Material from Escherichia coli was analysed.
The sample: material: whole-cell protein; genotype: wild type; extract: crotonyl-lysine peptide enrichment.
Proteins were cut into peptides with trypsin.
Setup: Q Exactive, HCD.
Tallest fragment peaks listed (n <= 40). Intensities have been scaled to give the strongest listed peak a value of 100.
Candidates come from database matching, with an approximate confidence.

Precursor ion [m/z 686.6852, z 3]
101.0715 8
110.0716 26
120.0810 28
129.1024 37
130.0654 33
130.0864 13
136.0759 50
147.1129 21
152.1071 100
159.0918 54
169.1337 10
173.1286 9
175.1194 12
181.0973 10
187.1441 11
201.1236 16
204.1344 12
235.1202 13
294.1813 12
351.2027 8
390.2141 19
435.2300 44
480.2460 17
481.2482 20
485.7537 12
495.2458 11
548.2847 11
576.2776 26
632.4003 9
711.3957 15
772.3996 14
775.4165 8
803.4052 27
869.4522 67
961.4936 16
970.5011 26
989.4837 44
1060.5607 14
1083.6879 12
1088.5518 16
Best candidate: YDLRPSAWVTPK(cr)GEWGK
Probability: 0.99
Explained intensity: 65%
Bond coverage: 10 of 16
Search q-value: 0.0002
Source protein: Glucans biosynthesis protein G (mdoG, P67556)
Location: 329-345
Measured neutral mass: 2057.034 Da
Order taken from the database: Y1-R4, P5-A7, G13-E14
Peak annotations: 129.1024 [y1-H2O]; 130.0864 [y1-NH3]; 136.0759 [Imm-Y]; 147.1129 [y1]; 159.0918 [Imm-W]; 173.1286 [int(VT-CO)]; 201.1236 [int(VT)]; 204.1344 [y2]; 294.1813 [int(PK(cr))]; 351.2027 [int(PK(cr)G)]; 390.2141 [y3]; 435.2300 [y7++]; 480.2460 [int(PK(cr)GE)]; 485.7537 [y8++]; 495.2458 [b8++]; 548.2847 [b4]; 576.2776 [y5]; 772.3996 [y6]; 803.4052 [b7]; 869.4522 [y7]; 961.4936 [a8]; 970.5011 [y8]; 989.4837 [b8]; 1060.5607 [a9]; 1088.5518 [b9]